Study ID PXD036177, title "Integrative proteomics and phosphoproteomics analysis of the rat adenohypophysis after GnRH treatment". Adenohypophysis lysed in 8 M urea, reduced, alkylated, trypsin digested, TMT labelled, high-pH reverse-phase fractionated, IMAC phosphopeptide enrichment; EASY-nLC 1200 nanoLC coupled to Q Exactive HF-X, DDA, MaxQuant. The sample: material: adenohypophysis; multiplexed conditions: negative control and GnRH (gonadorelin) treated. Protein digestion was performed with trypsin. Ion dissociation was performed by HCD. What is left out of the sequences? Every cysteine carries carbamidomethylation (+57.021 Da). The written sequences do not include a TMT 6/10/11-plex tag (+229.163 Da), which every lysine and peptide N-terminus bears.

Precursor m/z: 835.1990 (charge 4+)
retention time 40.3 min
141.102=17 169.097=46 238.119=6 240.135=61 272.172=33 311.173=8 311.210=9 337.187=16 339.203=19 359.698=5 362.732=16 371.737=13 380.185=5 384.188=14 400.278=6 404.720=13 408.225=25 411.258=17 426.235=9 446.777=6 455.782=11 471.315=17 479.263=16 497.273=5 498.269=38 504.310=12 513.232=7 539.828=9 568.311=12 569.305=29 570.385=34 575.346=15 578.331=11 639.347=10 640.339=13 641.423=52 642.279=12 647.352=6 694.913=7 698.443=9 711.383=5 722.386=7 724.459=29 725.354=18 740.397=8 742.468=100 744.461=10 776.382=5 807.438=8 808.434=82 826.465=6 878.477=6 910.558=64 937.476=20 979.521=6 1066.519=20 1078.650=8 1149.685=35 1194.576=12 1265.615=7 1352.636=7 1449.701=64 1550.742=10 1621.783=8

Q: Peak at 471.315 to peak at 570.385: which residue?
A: The difference is 99.070, which corresponds to valine (V), residue mass 99.068.

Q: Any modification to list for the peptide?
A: None.

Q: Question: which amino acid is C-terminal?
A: R = arginine.

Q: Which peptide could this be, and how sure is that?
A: AVAVATPAPAAPAAVSAAATPSAQEEPAAAPEPR [high]

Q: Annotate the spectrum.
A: 141.102 = int PA-CO, 169.097 = int PA, 240.135 = int APA, 272.172 = y2, 311.173 = int APAA, 337.187 = int PAPA, 339.203 = int PAAV, 384.188 = y3-NH3, 400.278 = b2, 404.720 = y8^2, 408.225 = int PAPAA, 426.235 = int PAAVS, 471.315 = b3, 479.263 = int PAAPAA, 497.273 = int PAAVSA, 498.269 = y4, 513.232 = int PSAQE, 569.305 = y5, 570.385 = b4, 640.339 = y6, 641.423 = b5, 642.279 = int PSAQEE, 711.383 = y7, 724.459 = b6-H2O, 725.354 = y14^2, 742.468 = b6, 808.434 = y8, 910.558 = b8, 937.476 = y9, 1066.519 = y10, 1078.650 = b10, 1149.685 = b11, 1194.576 = y11, 1265.615 = y12, 1352.636 = y13, 1449.701 = y14, 1550.742 = y15, 1621.783 = y16

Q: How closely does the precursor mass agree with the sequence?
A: A theoretical m/z of 835.1952 puts the error at +4.6 ppm.

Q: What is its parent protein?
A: Serine and arginine repetitive matrix 1 (Srrm1, F7FND9), residues 853 to 886.

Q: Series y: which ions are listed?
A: y2, y4, y5, y6, y7, y8, y9, y10, y11, y12, y13, y14, y15 and y16.

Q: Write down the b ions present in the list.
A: b2, b3, b4, b5, b6, b8, b10 and b11.